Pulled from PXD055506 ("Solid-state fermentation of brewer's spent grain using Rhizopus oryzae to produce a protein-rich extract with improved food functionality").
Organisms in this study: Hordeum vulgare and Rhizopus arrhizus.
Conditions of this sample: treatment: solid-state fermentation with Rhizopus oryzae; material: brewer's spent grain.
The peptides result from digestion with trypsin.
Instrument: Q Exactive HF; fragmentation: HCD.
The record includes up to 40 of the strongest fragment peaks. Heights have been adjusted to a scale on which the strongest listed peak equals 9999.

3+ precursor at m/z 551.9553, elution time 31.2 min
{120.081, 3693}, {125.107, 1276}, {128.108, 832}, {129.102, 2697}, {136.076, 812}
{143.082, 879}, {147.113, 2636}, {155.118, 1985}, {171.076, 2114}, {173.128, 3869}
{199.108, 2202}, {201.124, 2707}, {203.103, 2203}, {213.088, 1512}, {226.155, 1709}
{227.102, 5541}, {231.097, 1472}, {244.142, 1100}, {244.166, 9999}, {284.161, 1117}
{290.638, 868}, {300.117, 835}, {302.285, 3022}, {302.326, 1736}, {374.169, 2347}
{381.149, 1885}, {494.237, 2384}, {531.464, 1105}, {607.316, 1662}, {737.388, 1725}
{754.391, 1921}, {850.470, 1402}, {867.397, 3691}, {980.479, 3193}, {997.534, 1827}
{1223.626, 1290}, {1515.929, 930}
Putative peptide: LSTEPEFIENHIPK
Confidence: very strong
Other contenders: none close
Formula: C75H116N18O24; Calculated monoisotopic mass: 1652.8410 Da; Matched intensity: 47%; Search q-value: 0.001; Protein's organism: Hordeum vulgare; Measured neutral mass: 1652.844 Da; Residues the ladder does not order: L1-S2, T3-E4, P5-E6, E9-I12
What each peak is:
imm F	120.081
y(1)-H2O	129.102
y(1)	147.113
a(2)	173.128
b(2)	201.124
y(2)-H2O	226.155
y(2)	244.166
b(3)-H2O	284.161
int(PEF)	374.169
int(ENH)	381.149
y(6)	737.388
y(7)	850.470
y(8)	997.534
y(10)	1223.626